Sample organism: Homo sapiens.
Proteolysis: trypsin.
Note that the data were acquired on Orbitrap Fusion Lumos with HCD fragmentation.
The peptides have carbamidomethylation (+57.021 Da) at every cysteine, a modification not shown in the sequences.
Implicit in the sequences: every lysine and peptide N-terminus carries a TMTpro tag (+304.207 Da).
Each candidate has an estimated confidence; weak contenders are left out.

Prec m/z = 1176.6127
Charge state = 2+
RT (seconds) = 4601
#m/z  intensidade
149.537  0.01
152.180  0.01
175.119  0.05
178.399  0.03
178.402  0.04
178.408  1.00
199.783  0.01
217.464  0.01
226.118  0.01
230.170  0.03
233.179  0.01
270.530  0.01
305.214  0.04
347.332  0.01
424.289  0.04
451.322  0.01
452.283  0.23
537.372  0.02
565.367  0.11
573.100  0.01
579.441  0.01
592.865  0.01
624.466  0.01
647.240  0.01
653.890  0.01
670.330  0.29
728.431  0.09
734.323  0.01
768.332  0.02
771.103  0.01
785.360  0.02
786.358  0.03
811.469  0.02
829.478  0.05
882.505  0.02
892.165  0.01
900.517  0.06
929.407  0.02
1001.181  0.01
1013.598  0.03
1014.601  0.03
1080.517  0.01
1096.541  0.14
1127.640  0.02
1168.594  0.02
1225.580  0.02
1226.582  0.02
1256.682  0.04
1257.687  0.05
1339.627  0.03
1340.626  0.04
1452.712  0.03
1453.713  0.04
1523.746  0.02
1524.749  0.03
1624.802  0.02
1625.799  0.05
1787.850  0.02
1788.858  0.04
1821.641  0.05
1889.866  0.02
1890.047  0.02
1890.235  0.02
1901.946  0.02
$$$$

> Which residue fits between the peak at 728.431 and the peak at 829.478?
Gap: 101.047 | Match: threonine (T) | Residue mass: 101.048

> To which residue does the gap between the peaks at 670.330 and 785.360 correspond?
The separation is 115.030, consistent with aspartate (D) at residue mass 115.027.

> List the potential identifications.
FIYTALNEPTIDYGFQR
How sure: confident, 99%

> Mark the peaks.
175.119,y1
670.330,y5
785.360,y6
1096.541,y9
1225.580,y10
1339.627,y11
1452.712,y12
1523.746,y13
1624.802,y14
1787.850,y15
452.283,b1
565.367,b2
728.431,b3
829.478,b4
900.517,b5
1013.598,b6
1127.640,b7
1256.682,b8
768.332,y6-NH3
811.469,b4-H2O
882.505,b5-H2O
424.289,a1
537.372,a2
305.214,cleaved tag
1014.601,b6 13C
1226.582,y10 13C
1257.687,b8 13C
1340.626,y11 13C
1453.713,y12 13C
1524.749,y13 13C
1788.858,y15 13C